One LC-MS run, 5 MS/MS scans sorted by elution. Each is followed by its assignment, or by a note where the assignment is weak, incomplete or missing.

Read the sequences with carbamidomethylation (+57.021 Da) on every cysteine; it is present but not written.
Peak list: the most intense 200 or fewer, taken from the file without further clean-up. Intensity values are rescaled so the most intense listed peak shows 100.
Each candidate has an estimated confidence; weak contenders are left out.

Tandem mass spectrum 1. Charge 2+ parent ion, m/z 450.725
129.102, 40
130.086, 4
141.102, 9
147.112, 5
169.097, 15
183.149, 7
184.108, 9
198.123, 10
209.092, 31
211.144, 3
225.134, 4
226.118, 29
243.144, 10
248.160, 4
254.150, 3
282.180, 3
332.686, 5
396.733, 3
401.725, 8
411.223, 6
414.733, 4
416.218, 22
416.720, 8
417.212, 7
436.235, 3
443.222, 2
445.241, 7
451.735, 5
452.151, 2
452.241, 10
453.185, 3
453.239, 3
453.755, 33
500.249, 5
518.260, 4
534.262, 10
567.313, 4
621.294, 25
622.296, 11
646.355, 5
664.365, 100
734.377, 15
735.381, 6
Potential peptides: none found

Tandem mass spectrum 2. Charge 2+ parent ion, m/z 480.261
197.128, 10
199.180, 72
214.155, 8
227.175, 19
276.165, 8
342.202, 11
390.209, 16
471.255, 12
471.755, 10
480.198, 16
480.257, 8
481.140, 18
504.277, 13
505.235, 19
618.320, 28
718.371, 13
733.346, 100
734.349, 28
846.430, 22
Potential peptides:
#1 LLDLGSEGR: very likely
Modifications: none
Cleavages seen: 4 of 8
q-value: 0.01
Matched peaks: a2 199.180, b2 227.175, b3 342.202, prec-H2O^2 471.255, prec-H2O^2+i 471.755, prec^2 480.257, y5 505.235, y6 618.320, y7 733.346, y7+i 734.349, y8 846.430

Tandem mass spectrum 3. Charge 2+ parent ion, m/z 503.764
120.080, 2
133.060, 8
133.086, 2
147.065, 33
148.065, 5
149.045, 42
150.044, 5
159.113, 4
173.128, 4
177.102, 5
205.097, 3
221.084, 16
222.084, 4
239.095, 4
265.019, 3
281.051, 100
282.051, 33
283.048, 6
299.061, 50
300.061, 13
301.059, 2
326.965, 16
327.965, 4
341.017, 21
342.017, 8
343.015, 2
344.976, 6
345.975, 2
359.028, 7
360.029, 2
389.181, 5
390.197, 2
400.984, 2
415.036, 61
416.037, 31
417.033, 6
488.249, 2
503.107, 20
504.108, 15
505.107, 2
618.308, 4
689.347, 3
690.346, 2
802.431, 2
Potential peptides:
#1 GFIALDADGK: likely
Matched peaks: imm. F 120.080, a2 177.102, b2 205.097, y4 390.197, y6 618.308, y7 689.347, y7+i 690.346, y8 802.431

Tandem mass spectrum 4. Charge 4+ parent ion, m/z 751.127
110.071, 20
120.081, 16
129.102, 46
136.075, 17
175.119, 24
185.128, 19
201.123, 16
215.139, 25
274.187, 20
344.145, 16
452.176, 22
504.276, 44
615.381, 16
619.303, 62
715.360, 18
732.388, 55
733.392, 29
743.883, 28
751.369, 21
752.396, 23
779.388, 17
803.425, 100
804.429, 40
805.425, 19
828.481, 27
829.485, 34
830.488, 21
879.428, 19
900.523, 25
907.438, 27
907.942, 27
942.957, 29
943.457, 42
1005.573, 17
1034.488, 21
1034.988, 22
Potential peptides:
#1 KLTQSYQDVQDHLAEGANSLALDEVTR: very likely
Modifications: none
Cleavages seen: 7 of 26
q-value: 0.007
Matched peaks: imm. H 110.071, imm. Y 136.075, y1 175.119, internal-LA 185.128, internal-SL 201.123, internal-LT 215.139, internal-DEV 344.145, y4 504.276, y5 619.303, y6-NH3 715.360, y6 732.388, y6+i 733.392, y7 803.425, y7+i 804.429, y7+2i 805.425, b16^2 907.438, b16^2+i 907.942, b17^2 942.957, b17^2+i 943.457, b19-H2O^2 1034.488, b19-H2O^2+i 1034.988

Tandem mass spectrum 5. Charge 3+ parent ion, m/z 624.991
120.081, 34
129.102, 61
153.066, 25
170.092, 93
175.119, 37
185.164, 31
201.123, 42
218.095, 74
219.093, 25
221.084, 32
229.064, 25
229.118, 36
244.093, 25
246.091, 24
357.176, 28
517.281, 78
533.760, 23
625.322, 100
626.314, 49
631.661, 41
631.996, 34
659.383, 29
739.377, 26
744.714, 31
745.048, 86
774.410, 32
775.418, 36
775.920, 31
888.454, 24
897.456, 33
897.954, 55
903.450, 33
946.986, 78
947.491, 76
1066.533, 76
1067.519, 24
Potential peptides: no reliable match

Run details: Recorded for this sample: material: biological traces on historical clothing; extract: SDS-PAGE single band, trypsin digest. Digestion protease: trypsin. The mass spectrometer used for acquisition was Orbitrap Astral.